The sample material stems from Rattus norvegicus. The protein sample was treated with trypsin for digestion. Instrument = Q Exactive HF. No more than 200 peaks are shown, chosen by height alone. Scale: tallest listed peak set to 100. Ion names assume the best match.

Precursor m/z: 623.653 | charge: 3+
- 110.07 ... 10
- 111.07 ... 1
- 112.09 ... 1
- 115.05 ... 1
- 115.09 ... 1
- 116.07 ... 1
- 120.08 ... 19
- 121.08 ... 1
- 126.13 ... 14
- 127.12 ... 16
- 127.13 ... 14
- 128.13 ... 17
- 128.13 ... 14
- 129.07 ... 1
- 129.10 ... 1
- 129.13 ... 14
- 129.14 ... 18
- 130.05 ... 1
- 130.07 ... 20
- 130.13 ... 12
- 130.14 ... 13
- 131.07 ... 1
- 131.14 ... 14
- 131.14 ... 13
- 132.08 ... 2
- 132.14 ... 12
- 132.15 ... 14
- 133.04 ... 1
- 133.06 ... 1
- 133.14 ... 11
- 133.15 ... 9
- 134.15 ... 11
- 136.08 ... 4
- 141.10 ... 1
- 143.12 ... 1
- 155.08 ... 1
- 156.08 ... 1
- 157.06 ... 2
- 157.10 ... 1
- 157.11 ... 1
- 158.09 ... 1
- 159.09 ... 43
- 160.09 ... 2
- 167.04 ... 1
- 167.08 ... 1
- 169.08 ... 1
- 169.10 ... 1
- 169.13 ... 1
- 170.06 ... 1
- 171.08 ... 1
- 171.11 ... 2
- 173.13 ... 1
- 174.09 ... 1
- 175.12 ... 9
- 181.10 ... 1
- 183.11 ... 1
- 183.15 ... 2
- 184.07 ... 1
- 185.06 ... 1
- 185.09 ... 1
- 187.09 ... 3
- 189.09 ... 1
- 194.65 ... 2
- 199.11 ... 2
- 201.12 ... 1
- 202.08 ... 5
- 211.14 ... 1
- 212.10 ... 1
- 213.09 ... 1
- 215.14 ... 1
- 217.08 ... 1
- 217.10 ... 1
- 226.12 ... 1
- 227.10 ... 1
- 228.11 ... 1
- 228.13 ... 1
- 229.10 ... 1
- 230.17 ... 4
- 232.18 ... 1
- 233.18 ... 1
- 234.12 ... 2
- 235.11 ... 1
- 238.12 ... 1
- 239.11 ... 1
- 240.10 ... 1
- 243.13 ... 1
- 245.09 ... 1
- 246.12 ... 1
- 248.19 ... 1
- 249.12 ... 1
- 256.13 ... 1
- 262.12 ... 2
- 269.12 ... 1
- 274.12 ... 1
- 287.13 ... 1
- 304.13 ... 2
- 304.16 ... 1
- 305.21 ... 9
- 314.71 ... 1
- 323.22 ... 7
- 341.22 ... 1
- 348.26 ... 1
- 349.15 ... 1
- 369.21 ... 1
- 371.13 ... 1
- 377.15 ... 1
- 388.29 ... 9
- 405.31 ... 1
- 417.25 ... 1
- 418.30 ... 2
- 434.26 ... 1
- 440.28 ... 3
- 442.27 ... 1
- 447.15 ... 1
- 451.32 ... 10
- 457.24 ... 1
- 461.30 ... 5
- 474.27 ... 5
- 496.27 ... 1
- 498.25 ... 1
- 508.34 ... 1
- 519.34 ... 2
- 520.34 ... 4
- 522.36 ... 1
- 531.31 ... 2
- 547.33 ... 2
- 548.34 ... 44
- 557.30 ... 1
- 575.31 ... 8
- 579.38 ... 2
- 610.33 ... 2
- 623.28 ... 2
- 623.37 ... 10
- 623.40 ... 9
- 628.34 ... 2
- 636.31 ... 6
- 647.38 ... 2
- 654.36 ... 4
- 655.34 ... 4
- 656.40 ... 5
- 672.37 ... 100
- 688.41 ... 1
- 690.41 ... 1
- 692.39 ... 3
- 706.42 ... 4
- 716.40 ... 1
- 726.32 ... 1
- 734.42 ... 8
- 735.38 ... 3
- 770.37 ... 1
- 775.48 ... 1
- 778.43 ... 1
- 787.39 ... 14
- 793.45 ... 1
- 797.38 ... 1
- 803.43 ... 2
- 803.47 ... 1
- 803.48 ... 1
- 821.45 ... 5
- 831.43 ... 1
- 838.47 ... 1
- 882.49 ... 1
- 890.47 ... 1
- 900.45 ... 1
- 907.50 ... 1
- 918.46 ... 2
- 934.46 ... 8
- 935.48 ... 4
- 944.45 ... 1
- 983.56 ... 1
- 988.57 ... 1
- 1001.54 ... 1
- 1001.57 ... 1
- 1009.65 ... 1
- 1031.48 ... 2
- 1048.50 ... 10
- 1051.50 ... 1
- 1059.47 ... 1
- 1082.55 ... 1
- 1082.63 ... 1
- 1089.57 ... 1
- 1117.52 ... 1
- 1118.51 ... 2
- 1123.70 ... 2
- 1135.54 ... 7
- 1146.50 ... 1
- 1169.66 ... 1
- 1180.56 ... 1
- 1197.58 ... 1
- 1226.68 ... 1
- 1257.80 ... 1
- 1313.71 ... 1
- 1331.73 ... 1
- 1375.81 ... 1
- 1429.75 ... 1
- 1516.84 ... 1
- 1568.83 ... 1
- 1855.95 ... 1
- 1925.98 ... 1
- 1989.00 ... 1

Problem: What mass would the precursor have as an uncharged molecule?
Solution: 1867.937 Da, i.e. (m/z − 1.00728) × 3.

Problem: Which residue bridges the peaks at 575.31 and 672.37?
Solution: With a residue mass of 97.05, proline (P) matches the gap of 97.06.

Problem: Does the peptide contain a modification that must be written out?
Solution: Yes, the peptide bears a TMTpro tag on K2.

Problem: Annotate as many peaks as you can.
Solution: 175.12 = y1; 304.16 = y2; 417.25 = y3; 474.27 = y4; 575.31 = y5; 672.37 = y6; 787.39 = y7; 934.46 = y8; 1048.50 = y9; 1135.54 = y10; 548.34 = b2; 734.42 = b3; 821.45 = b4; 1082.55 = b6; 1197.58 = b7; 157.11 = y1-H2O; 158.09 = y1-NH3; 287.13 = y2-NH3; 457.24 = y4-NH3; 557.30 = y5-H2O; 654.36 = y6-H2O; 655.34 = y6-NH3; 770.37 = y7-NH3; 1031.48 = y9-NH3; 1117.52 = y10-H2O; 1118.51 = y10-NH3; 531.31 = b2-NH3; 716.40 = b3-H2O; 803.43 = b4-H2O; 918.46 = b5-NH3; 1180.56 = b7-NH3; 520.34 = a2; 706.42 = a3; 793.45 = a4; 143.12 = internal GL-CO; 171.11 = internal GL; 174.09 = internal SN-CO; 181.10 = internal PT-H2O; 184.07 = internal SN-H2O; 185.09 = internal DP-CO; 199.11 = internal PT; 202.08 = internal SN; 213.09 = internal DP; 215.14 = internal LE-CO; 234.12 = internal NF-CO; 238.12 = internal PTG-H2O; 243.13 = internal LE; 246.12 = internal WS-CO; 256.13 = internal PTG; 262.12 = internal NF; 274.12 = internal WS; 349.15 = internal SNF; 369.21 = internal PTGL; 377.15 = internal NFD; 498.25 = internal PTGLE; 112.09 = imm(R-NH3); 120.08 = imm(F); 159.09 = imm(W); 305.21 = cleaved tag; 126.13 = tag reporter; 127.12 = tag reporter; 127.13 = tag reporter; 128.13 = tag reporter; 128.13 = tag reporter; 129.13 = tag reporter; 129.14 = tag reporter; 130.13 = tag reporter; 130.14 = tag reporter; 131.14 = tag reporter; 131.14 = tag reporter; 132.14 = tag reporter; 132.15 = tag reporter; 133.14 = tag reporter; 133.15 = tag reporter; 134.15 = tag reporter; 121.08 = imm(F) isotope; 160.09 = imm(W) isotope

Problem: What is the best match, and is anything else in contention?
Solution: DK(+304.21)WSNFDPTGLER
How sure: secure, 99%

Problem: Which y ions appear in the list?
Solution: y1, y2, y3, y4, y5, y6, y7, y8, y9 and y10.

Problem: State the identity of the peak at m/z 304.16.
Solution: The signal at m/z 304.16 corresponds to y2, namely the last 2 residues (ER), charge 1+.

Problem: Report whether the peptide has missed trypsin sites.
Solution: Number missed: 1, directly after K2.

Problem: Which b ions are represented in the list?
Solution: b2, b3, b4, b6 and b7.